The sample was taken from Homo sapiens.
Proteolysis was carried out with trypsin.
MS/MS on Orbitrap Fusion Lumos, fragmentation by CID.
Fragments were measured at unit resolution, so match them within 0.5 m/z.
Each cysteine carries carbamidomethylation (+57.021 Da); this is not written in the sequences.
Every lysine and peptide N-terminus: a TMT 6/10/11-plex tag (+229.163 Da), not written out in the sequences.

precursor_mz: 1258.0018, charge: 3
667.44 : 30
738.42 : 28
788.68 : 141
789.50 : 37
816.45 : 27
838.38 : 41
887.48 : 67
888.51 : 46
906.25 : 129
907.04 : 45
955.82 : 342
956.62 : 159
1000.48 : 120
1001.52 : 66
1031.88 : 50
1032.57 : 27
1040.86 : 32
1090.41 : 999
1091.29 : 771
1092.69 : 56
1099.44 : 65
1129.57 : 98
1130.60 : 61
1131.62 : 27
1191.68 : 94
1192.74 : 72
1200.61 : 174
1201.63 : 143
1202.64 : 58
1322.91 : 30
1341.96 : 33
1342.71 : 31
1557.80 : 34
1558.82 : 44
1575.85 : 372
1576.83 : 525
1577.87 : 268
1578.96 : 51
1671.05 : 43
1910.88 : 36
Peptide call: CGQQLAIEAPVDADLVSTVPESATPAALAYAGK
Est. probability: 90%
Modifications: only the fixed ones
Molecular formula: C160[13C]8H273N39[15N]2O54S
Cleavages seen: 12 of 32
From protein: Amidophosphoribosyltransferase (PPAT, Q06203)
Location: 306-338
Organism: Homo sapiens
Neutral mass: 3770.984 Da
Fragment assignments:
  667.44 y4
  738.42 y5
  788.68 y14++
  816.45 b5
  887.48 b6
  906.25 b15++
  955.82 b16++
  1000.48 b7
  1001.52 b7 isotope
  1129.57 b8
  1130.60 b8 isotope
  1191.68 y10
  1192.74 y10 isotope
  1200.61 b9
  1201.63 b9 isotope
  1341.96 b24++
  1557.80 y14-H2O
  1558.82 y14-NH3
  1575.85 y14